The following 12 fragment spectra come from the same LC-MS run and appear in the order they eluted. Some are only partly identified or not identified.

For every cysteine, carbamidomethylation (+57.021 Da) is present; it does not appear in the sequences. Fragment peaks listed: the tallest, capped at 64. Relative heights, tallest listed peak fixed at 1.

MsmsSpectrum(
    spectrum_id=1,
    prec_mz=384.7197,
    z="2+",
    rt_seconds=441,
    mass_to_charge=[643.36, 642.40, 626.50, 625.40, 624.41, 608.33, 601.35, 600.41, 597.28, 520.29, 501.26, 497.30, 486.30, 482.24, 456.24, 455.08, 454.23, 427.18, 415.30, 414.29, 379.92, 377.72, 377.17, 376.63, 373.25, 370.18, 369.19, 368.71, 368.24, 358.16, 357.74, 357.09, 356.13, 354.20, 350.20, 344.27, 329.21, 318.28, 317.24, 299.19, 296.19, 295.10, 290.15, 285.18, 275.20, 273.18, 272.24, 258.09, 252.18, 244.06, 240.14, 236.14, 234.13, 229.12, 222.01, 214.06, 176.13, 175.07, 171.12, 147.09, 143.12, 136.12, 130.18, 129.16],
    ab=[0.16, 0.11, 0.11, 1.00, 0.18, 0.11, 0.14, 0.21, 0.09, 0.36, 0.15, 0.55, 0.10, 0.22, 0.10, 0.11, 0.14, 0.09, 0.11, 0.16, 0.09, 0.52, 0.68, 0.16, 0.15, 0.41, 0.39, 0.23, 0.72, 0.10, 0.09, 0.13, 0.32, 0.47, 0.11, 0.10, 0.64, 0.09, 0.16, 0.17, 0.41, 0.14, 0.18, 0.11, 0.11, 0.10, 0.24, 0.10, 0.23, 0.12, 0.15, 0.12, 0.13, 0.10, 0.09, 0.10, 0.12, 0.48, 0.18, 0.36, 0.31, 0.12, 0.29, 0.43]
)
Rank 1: unknown

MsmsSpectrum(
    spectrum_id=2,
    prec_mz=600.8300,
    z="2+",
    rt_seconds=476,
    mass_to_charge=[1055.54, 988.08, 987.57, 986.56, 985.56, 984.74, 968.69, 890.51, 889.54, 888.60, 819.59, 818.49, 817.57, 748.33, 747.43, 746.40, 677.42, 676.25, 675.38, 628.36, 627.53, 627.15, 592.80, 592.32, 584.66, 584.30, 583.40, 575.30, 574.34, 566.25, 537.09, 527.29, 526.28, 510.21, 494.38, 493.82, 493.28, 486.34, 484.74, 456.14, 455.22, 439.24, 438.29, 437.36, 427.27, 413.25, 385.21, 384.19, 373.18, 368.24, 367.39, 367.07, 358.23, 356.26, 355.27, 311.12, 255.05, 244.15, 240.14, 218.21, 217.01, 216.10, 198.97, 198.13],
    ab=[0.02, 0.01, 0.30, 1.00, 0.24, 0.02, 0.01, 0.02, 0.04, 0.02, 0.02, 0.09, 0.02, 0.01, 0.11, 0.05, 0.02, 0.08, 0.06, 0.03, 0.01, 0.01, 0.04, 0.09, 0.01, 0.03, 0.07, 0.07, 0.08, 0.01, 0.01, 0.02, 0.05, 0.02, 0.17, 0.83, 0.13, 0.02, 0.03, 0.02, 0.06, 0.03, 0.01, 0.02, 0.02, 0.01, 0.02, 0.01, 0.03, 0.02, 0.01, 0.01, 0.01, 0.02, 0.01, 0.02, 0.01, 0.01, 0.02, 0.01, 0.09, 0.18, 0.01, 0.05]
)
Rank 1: AAAVAAEKAAAEK, 0.80
Peaks accounted for: a5+ (356.26), a6+ (427.27), b6+ (455.22), b6+ 13C (456.14), y10++ (493.82), y7+ (746.40), y8+ (817.57)

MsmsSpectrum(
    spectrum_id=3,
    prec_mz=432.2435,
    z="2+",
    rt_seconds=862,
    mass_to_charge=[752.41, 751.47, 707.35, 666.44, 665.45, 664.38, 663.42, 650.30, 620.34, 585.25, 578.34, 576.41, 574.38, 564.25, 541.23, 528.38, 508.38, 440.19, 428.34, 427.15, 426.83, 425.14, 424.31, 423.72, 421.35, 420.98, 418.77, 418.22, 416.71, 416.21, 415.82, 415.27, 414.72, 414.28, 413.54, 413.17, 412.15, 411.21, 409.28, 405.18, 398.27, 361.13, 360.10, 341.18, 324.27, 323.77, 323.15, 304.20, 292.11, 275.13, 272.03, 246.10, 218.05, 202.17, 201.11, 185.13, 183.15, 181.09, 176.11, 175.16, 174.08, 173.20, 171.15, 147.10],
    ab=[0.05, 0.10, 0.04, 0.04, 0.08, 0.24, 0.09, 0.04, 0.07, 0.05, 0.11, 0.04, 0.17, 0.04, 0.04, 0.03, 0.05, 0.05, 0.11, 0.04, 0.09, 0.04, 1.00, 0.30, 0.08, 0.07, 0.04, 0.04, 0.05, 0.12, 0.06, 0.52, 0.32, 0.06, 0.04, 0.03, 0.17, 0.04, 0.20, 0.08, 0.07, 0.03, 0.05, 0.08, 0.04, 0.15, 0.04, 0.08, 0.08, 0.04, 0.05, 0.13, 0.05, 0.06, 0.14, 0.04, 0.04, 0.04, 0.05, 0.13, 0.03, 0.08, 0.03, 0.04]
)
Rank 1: unassigned

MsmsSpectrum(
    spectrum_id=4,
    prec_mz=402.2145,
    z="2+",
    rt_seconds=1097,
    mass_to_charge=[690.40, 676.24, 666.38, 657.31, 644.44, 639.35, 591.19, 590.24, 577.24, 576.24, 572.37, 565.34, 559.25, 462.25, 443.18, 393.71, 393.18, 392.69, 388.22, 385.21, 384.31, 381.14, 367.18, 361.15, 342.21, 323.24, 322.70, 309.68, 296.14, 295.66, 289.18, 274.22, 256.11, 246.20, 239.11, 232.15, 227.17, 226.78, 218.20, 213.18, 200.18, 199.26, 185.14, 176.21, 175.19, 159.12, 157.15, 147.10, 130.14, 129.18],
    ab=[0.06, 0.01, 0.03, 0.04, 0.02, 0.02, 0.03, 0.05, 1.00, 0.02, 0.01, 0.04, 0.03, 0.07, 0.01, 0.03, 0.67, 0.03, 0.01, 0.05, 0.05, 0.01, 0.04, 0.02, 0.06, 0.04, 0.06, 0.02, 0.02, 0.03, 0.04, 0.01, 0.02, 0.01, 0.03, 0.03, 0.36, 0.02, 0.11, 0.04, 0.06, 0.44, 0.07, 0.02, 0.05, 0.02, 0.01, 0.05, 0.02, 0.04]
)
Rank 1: LLSEEGR, 0.50 or LLDESAR, 0.15
Different peptides fit this precursor.
Peaks accounted for (first sequence): y1+ (175.19), a2+ (199.26), b2+ (227.17), y2+ (232.15), y3+ (361.15), precursor-H2O++ (393.18), y5-H2O+ (559.25), y5+ (577.24), y6+ (690.40)

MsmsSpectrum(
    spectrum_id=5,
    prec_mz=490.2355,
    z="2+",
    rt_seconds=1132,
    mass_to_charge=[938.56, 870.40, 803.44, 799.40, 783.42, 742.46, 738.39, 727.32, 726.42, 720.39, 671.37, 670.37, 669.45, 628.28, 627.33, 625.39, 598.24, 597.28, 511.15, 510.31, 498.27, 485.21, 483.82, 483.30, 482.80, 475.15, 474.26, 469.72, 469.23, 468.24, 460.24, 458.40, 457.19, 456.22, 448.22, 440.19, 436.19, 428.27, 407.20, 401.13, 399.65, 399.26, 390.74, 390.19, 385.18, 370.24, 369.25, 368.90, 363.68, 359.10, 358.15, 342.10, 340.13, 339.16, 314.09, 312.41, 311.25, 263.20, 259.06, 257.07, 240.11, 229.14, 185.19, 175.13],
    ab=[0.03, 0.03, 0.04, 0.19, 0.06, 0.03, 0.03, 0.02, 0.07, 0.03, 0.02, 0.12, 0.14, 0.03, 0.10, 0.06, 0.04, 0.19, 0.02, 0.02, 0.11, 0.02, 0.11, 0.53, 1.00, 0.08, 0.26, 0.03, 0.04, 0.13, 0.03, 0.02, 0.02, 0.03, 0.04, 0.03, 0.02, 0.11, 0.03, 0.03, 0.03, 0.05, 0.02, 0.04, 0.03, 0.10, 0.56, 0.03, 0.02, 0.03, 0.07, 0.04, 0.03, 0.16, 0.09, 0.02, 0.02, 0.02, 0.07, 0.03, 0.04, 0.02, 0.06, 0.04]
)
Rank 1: unidentified

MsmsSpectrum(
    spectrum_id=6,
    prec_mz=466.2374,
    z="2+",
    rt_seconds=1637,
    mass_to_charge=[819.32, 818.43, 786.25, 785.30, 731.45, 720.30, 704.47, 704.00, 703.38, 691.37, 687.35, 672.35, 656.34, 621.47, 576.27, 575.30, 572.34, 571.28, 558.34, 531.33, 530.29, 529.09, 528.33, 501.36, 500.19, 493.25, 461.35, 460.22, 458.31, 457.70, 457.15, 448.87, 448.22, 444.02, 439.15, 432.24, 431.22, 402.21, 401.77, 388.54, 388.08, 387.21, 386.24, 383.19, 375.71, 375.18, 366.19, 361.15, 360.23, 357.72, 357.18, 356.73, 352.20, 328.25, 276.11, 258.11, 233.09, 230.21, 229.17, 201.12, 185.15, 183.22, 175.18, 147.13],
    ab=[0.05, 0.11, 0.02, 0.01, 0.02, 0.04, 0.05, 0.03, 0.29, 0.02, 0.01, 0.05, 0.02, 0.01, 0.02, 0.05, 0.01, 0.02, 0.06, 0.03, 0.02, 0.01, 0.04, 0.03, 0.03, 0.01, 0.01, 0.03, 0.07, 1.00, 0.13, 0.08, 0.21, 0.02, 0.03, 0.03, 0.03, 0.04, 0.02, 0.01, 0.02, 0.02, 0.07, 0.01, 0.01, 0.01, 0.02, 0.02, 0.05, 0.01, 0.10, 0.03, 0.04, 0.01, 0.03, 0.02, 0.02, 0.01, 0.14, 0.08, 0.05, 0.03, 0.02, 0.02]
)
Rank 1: IDQDAIEK, 0.85
Peaks accounted for: a2+ (201.12), b2+ (229.17), y2+ (276.11), y6++ (352.20), b3+ (357.18), precursor-H2O++ (457.15), y4+ (460.22), y5-NH3+ (558.34), y5+ (575.30), y5+ 13C (576.27), b6+ (656.34), y6+ (703.38), y7+ (818.43), y7+ 13C (819.32)

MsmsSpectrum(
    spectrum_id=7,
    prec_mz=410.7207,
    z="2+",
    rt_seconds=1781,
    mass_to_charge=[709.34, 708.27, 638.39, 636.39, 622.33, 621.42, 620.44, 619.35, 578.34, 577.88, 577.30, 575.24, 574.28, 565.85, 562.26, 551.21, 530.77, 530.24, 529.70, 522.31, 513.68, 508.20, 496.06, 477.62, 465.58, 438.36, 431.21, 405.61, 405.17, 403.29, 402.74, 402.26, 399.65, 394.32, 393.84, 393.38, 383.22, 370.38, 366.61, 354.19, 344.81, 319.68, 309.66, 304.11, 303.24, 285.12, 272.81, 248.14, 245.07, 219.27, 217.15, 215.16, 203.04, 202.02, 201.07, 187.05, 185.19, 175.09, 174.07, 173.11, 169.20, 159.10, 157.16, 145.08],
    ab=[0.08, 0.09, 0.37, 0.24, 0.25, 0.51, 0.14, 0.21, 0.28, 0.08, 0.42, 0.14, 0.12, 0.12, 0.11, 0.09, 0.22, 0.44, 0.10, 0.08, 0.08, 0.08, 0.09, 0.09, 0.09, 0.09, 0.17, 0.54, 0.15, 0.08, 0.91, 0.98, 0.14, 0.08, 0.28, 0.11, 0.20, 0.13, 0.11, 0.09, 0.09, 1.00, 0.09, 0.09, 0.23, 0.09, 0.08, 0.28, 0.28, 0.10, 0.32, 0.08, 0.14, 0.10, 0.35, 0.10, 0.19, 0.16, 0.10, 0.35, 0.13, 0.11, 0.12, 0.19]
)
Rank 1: unassigned

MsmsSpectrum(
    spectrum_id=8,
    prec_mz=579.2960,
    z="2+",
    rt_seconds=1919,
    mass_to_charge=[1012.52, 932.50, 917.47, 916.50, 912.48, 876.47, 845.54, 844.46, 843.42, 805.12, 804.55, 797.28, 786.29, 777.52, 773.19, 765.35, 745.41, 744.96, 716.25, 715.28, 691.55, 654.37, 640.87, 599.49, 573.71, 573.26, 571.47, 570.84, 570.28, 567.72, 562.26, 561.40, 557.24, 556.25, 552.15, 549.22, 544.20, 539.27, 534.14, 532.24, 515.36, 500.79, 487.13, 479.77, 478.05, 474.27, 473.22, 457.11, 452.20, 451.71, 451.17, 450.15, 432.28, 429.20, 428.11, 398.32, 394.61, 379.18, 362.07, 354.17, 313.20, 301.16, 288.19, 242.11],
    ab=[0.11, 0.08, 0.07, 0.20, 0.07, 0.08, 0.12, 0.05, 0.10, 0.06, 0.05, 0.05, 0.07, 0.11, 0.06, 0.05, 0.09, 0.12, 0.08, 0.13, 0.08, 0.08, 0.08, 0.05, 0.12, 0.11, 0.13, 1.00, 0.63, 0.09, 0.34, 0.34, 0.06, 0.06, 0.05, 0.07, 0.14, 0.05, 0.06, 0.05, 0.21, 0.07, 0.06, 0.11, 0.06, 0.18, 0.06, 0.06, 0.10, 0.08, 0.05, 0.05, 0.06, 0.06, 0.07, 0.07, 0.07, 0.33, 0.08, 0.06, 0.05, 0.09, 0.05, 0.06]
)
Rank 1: QLENAQGEIR, 0.80
Peaks accounted for: b2+ (242.11), y2+ (288.19), b3-NH3+ (354.17), y4+ (474.27), y9++ (515.36), b5-NH3+ (539.27), b5+ (556.25), precursor-H2O++ (570.28), y8+ (916.50), y8+ 13C (917.47), y9-NH3+ (1012.52)

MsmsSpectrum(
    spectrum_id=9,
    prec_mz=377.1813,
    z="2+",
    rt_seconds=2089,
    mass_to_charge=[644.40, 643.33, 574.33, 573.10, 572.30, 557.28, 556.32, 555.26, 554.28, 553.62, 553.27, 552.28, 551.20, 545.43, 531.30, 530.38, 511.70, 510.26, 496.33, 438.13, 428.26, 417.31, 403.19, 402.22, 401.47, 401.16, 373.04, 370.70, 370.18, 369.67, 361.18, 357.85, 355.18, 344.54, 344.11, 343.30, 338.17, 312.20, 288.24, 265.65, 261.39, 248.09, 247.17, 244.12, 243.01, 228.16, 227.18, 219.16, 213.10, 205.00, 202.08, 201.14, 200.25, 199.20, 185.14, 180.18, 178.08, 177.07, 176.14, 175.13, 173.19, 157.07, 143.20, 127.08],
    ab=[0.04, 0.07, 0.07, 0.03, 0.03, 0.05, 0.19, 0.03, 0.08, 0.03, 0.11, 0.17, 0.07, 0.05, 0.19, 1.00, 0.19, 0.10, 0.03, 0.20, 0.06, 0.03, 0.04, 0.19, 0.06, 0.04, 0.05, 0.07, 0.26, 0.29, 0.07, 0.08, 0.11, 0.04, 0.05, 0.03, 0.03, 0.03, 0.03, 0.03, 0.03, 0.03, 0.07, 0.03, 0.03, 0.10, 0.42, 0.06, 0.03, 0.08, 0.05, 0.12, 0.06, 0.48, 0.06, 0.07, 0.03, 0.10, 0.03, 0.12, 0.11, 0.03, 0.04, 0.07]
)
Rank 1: unknown

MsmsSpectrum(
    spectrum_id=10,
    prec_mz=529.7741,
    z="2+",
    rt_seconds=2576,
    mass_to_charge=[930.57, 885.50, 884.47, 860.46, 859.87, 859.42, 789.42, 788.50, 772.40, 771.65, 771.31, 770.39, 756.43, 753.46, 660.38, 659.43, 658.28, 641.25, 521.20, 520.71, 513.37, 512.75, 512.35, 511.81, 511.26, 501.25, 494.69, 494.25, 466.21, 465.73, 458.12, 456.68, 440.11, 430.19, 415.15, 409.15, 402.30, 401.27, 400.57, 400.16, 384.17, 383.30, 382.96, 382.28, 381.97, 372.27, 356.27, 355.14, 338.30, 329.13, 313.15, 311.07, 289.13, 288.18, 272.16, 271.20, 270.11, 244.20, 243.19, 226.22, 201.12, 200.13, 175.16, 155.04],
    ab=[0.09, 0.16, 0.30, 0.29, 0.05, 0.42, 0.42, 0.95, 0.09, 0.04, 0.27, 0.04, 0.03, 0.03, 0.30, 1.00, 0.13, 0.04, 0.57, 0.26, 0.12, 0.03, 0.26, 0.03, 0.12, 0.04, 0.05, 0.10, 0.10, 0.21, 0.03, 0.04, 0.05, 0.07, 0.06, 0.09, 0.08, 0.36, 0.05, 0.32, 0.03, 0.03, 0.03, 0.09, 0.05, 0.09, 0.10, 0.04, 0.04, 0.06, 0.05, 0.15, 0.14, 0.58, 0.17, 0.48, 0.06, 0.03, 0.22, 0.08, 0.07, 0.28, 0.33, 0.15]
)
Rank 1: unassigned

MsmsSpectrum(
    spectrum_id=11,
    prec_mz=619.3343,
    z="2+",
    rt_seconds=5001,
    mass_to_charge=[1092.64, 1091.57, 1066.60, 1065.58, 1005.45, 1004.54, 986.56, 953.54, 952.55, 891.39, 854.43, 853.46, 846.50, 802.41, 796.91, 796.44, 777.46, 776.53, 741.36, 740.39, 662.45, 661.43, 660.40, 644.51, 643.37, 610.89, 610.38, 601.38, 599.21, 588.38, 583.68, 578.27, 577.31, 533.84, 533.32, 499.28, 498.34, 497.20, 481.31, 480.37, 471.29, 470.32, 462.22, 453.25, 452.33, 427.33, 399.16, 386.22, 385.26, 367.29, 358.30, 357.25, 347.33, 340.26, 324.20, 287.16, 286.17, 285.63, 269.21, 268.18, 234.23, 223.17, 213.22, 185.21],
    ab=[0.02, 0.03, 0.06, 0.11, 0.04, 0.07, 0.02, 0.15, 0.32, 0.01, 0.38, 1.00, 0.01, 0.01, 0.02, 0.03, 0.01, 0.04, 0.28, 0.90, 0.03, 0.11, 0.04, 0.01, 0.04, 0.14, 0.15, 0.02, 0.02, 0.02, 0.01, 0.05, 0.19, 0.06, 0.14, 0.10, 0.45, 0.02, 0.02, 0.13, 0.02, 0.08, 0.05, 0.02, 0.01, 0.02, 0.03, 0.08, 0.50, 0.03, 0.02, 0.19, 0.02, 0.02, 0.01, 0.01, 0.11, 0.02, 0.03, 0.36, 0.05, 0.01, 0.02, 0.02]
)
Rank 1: no reliable match

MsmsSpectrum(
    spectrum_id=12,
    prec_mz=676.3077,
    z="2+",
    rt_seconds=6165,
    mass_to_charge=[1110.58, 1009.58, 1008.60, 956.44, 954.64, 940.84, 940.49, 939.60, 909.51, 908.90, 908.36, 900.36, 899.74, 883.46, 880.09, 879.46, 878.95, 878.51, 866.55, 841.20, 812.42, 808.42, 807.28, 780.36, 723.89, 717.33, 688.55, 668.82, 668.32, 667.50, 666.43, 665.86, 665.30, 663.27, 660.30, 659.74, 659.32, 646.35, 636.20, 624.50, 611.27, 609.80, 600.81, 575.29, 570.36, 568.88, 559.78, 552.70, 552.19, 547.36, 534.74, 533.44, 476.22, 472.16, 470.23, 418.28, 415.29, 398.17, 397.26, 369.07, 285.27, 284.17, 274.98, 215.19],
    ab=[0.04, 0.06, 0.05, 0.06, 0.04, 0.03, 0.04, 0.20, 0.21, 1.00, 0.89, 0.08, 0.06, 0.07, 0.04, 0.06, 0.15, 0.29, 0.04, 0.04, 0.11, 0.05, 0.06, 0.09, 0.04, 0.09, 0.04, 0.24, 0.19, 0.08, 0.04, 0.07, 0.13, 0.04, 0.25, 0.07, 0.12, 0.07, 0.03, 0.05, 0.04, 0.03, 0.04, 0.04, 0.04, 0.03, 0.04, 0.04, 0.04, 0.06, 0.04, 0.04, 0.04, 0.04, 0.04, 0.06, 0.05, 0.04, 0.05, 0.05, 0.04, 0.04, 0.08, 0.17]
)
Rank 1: no reliable match

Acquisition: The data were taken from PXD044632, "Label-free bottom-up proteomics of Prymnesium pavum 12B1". organism=Prymnesium parvum. Conditions of this sample: strain: 12B1; material: lyophilized cell pellet; extract: tryptic peptides (urea/SDS lysate). The digestion used trypsin. Spectra were recorded on Orbitrap Fusion using CID fragmentation. MS2 resolution: low (0.5 m/z tolerance).